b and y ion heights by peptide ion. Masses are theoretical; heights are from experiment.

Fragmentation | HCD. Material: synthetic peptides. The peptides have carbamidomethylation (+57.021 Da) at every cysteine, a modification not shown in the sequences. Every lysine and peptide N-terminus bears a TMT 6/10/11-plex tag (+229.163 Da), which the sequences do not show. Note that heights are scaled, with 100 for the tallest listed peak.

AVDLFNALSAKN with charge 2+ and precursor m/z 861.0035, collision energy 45
301.21	73	b1
400.28	22	b2
490.32	7	y2
515.30	100	b3
561.36	4	y3
628.39	20	b4
648.39	6	y4
761.47	2	y5
775.46	10	b5
832.51	2	y6
889.50	13	b6
960.54	6	b7
1073.62	1	b8

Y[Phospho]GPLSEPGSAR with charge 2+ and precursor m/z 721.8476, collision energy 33
175.12	25	y1
246.16	6	y2
333.19	4	y3
390.21	2	y4
473.20	18	b1
487.26	100	y5
530.22	8	b2
616.30	6	y6
627.27	1	b3
703.34	9	y7
740.36	12	b4
827.39	4	b5
913.47	4	y9
956.43	28	b6
970.50	7	y10
1268.58	3	b10

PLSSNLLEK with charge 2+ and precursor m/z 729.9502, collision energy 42
327.22	9	b1
376.28	100	y1
440.31	58	b2
505.32	43	y2
527.34	34	b3
614.37	21	b4
618.40	35	y3
728.41	61	b5
731.49	15	y4
841.50	34	b6
845.53	10	y5
932.56	11	y6
954.58	15	b7
1019.59	16	y7
1083.62	11	b8
1132.68	4	y8

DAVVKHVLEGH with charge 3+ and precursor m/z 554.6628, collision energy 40
156.08	100	y1
213.10	24	y2
342.14	6	y3
345.20	23	b1
416.23	10	b2
455.22	5	y4
486.32	38	b5^2
515.30	14	b3
554.85	45	b6^2
604.38	14	b7^2
614.37	7	b4
660.92	5	b8^2
725.45	5	b9^2
753.96	5	b10^2

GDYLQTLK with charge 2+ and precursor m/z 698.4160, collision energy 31
287.19	13	b1
376.28	73	y1
402.22	100	b2
489.36	29	y2
565.28	37	b3
590.41	44	y3
678.37	45	b4
718.47	41	y4
806.42	41	b5
831.55	24	y5
907.47	28	b6
994.61	43	y6
1020.56	22	b7
1109.64	6	y7

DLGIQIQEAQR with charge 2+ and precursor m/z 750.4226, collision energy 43
175.12	78	y1
303.18	9	y2
345.20	100	b1
374.21	34	y3
458.28	22	b2
503.26	7	y4
515.30	84	b3
628.39	51	b4
631.32	7	y5
744.40	10	y6
756.45	78	b5
869.53	17	b6
872.46	9	y7
997.59	4	b7
1042.56	16	y9
1155.65	34	y10

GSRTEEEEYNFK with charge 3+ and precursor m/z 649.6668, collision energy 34
265.67	17	b3^2
287.19	5	b1
316.19	12	b4^2
374.22	7	b2
376.28	100	y1
380.71	37	b5^2
445.23	38	b6^2
509.75	61	b7^2
523.34	83	y2
530.32	4	b3
574.28	92	b8^2
637.39	87	y3
655.81	29	b9^2
712.83	50	b10^2
786.36	8	b11^2
800.45	45	y4
889.46	9	b6
929.49	15	y5
1018.50	6	b7
1058.54	12	y6
1147.54	11	b8
1187.58	5	y7

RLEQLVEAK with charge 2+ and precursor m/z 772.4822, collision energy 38
376.28	100	y1
386.27	60	b1
435.27	7	b5^2
447.31	87	y2
499.36	9	b2
549.33	7	b7^2
576.36	56	y3
628.40	53	b3
675.42	31	y4
756.46	17	b4
788.51	21	y5
869.54	12	b5
916.57	26	y6
968.61	11	b6
1045.61	12	y7
1097.65	53	b7
1158.69	20	y8
1168.69	15	b8

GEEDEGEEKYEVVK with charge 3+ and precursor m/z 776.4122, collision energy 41
287.19	23	b1
376.28	88	y1
416.23	34	b2
475.34	47	y2
545.28	25	b3
574.41	37	y3
612.39	14	y6^2
660.30	100	b4
676.91	7	y7^2
703.46	24	y4
731.36	26	b9^2
741.43	2	y8^2
769.95	10	y9^2
789.35	32	b5
812.89	17	b10^2
834.47	10	y10^2
846.37	22	b6
866.52	26	y5
877.41	48	b11^2
891.98	3	y11^2
926.95	14	b12^2
956.50	2	y12^2
975.41	37	b7
1104.45	31	b8
1223.78	2	y6